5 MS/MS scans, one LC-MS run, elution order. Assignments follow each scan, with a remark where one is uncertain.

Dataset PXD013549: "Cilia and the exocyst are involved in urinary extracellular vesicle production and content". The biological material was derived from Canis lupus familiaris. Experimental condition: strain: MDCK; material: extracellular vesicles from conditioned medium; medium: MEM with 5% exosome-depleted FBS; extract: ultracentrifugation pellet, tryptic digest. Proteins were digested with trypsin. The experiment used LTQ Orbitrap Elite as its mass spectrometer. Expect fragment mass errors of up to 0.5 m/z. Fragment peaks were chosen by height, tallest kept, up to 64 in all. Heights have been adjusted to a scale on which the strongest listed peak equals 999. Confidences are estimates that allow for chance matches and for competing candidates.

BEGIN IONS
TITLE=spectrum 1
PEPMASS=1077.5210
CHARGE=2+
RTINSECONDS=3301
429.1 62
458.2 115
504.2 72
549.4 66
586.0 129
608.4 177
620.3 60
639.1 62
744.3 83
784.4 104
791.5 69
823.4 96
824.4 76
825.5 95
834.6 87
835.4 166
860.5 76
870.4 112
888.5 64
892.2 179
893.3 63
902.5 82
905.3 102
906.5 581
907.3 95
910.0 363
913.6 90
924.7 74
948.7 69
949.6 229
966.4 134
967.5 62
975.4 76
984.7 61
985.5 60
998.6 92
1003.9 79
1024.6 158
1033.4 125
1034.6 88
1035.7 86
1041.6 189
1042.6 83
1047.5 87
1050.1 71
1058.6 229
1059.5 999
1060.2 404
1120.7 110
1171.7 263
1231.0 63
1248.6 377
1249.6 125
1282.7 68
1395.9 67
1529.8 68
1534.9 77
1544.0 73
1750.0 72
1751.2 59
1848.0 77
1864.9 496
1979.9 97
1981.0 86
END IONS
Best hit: YGDYNKEIHKPGYLAN[+0.9840]DR [95%]
What each peak is: {"906.5": "y(8)", "1034.6": "y(9)", "1171.7": "y(10)", "910.0": "y(15)++", "870.4": "b(7)", "1120.7": "b(9)", "1248.6": "b(10)", "1750.0": "b(15)", "1864.9": "b(16)", "1979.9": "b(17)", "458.2": "y(4)-H2O", "791.5": "y(7)-H2O", "888.5": "y(8)-H2O", "966.4": "b(8)-NH3", "1848.0": "b(16)-NH3", "907.3": "y(8) iso1", "1249.6": "b(10) iso1", "1751.2": "b(15) iso1", "1981.0": "b(17) iso1"}

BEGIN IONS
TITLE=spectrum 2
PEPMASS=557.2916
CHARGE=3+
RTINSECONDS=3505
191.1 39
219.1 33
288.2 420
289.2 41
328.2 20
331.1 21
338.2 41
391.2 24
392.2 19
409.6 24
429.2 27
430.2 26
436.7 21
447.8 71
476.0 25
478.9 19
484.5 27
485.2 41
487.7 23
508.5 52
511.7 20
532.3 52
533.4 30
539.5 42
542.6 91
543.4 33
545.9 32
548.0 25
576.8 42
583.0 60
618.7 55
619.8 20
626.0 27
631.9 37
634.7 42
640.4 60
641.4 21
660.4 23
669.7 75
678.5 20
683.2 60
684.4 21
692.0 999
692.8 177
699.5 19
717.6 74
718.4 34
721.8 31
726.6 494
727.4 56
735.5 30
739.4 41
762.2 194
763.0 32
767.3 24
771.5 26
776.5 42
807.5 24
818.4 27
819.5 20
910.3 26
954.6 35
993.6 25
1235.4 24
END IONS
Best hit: not identified

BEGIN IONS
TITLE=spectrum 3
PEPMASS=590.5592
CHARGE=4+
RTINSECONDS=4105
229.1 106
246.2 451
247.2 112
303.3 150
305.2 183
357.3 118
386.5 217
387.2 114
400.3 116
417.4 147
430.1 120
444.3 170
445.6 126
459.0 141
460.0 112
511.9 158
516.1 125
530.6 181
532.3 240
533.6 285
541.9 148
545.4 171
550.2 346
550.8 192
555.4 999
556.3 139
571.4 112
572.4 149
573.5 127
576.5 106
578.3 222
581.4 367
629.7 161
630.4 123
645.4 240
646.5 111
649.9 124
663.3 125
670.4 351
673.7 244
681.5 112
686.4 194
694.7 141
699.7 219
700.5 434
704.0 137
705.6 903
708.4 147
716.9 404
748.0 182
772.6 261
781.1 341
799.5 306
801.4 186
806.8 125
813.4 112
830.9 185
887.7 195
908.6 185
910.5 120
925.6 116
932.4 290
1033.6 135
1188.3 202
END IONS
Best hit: LDRDSLVQSSPHVALSH[+57.0215]VDAR [55%]; alternatively LDRDSLVQSSPH[+57.0215]VALSHVDAR [10%]; alternatively LDRDSLVQSSPHVALSHVD[+57.0215]AR [5%]
The doubt is over which residue is modified.
What each peak is (first sequence): {"246.2": "y(2)", "925.6": "y(8)", "581.4": "y(10)++", "673.7": "y(12)++", "716.9": "y(13)++", "781.1": "y(14)++", "830.9": "y(15)++", "229.1": "b(2)", "700.5": "b(6)", "799.5": "b(7)", "400.3": "b(7)++", "705.6": "b(19)+++", "908.6": "y(8)-NH3", "910.5": "b(8)-NH3", "357.3": "a(3)"}

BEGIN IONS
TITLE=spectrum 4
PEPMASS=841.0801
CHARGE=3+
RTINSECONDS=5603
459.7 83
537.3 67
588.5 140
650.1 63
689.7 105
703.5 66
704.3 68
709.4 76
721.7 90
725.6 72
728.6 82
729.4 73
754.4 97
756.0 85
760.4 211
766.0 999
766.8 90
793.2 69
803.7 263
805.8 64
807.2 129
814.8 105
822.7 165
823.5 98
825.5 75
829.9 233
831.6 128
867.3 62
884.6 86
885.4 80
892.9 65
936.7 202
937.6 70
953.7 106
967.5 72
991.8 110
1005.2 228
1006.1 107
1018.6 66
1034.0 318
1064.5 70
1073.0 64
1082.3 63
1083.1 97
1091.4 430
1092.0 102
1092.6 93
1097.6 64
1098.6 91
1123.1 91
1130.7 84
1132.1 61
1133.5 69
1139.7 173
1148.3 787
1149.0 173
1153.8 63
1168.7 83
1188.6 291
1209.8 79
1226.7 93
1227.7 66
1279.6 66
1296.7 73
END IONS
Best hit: IINN[+0.9840]GHSFNVEFDDSQDKTVLK [85%]; alternatively IIN[+0.9840]NGHSFNVEFDDSQDKTVLK [5%]
The doubt is over which residue is modified.
What each peak is (first sequence): {"588.5": "y(5)", "703.5": "y(6)", "831.6": "y(7)", "892.9": "y(15)++", "936.7": "y(16)++", "1005.2": "y(17)++", "1034.0": "y(18)++", "689.7": "y(18)+++", "1091.4": "y(19)++", "1148.3": "y(20)++", "766.0": "y(20)+++", "803.7": "y(21)+++", "1097.6": "b(10)", "1226.7": "b(11)", "967.5": "b(17)++", "1130.7": "y(10)-H2O", "709.4": "a(7)", "1227.7": "b(11) iso1"}

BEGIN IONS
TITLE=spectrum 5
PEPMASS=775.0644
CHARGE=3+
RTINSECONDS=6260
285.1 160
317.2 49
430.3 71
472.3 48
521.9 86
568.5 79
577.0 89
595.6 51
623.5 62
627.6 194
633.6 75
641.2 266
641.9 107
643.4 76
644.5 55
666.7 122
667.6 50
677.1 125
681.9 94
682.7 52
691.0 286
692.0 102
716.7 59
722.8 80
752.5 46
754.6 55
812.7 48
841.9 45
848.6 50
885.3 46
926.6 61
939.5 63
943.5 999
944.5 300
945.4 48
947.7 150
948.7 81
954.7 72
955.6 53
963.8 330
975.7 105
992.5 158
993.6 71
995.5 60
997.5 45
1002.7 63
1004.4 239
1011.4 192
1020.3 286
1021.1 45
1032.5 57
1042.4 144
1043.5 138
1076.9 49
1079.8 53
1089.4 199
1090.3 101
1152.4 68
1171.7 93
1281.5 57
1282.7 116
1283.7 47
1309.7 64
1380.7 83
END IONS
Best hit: NGLLTEHNIC[+57.0215]EVN[+0.9840]GQNVIGLK [65%]; alternatively NGLLTEHNIC[+57.0215]EVNGQN[+0.9840]VIGLK [25%]; alternatively NGLLTEHNIC[+57.0215]EVNGQ[+0.9840]NVIGLK [5%]
The doubt is over which residue is modified.
What each peak is (first sequence): {"317.2": "y(3)", "430.3": "y(4)", "643.4": "y(6)", "943.5": "y(9)", "472.3": "y(9)++", "521.9": "y(10)++", "1171.7": "y(11)", "666.7": "y(12)++", "722.8": "y(13)++", "848.6": "y(15)++", "963.8": "y(17)++", "1020.3": "y(18)++", "1076.9": "y(19)++", "285.1": "b(3)", "992.5": "b(9)", "1152.4": "b(10)", "577.0": "b(10)++", "1281.5": "b(11)", "641.2": "b(11)++", "1380.7": "b(12)", "691.0": "b(12)++", "947.7": "b(17)++", "1004.4": "b(18)++", "1032.5": "b(19)++", "1089.4": "b(20)++", "681.9": "b(12)-H2O++", "944.5": "y(9) iso1", "993.6": "b(9) iso1"}